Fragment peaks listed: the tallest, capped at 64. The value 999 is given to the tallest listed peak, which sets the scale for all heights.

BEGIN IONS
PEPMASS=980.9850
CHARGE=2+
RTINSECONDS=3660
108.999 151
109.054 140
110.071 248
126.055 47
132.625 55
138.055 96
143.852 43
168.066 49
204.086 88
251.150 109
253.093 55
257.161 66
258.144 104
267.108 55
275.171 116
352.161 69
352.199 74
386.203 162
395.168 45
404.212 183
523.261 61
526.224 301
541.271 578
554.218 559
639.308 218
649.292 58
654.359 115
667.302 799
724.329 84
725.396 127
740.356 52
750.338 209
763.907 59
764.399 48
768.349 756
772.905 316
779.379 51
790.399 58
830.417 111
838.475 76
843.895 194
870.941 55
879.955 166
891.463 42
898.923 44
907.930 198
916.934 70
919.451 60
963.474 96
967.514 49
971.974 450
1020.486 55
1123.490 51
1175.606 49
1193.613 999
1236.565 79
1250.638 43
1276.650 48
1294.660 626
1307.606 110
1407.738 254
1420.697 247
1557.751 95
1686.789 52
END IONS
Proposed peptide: SDVDHLTPEELAIHEQK - almost certain, 99%
Mods: none
Chemical formula: C84H133N23O31
Calculated monoisotopic mass: 1959.9538 Da
Intensity explained: 88%
Bonds covered: 14 of 16
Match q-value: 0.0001
Measured neutral mass: 1959.955 Da
Peak identities: imm H at 110.071, int HL at 251.150, int DH at 253.093, y2-H2O at 257.161, y2-NH3 at 258.144, int HE at 267.108, y2 at 275.171, int VDH at 352.161, int HLT at 352.199, y3-H2O at 386.203, int HEQ at 395.168, y3 at 404.212, y4-H2O at 523.261, a5 at 526.224, y4 at 541.271, b5 at 554.218, a6 at 639.308, b6-H2O at 649.292, y5 at 654.359, b6 at 667.302, y6 at 725.396, a7 at 740.356, b7-H2O at 750.338, b7 at 768.349, y13^2 at 772.905, b14^2 at 779.379, y14^2 at 830.417, y7 at 838.475, b15^2 at 843.895, y15-H2O^2 at 870.941, y15^2 at 879.955, b16-H2O^2 at 898.923, b16^2 at 907.930, y8 at 967.514, precursor-H2O^2 at 971.974, b10 at 1123.490, y10-H2O at 1175.606, y10 at 1193.613, b11 at 1236.565, y11-H2O at 1276.650, y11 at 1294.660, b12 at 1307.606, y12 at 1407.738, b13 at 1420.697, b14 at 1557.751, b15 at 1686.789

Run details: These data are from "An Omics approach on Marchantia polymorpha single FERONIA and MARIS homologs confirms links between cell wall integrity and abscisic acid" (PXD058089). The material is from Marchantia polymorpha. The sample: run type: fraction series; material: thallus with rhizoids; pooled conditions: Tak-1, Tak-2, Mpfer-1, Mpmri-1; extract: strong cation exchange fractionation; fraction: SCX fraction 7. The protease here was trypsin. These are HCD spectra acquired on Q Exactive Plus.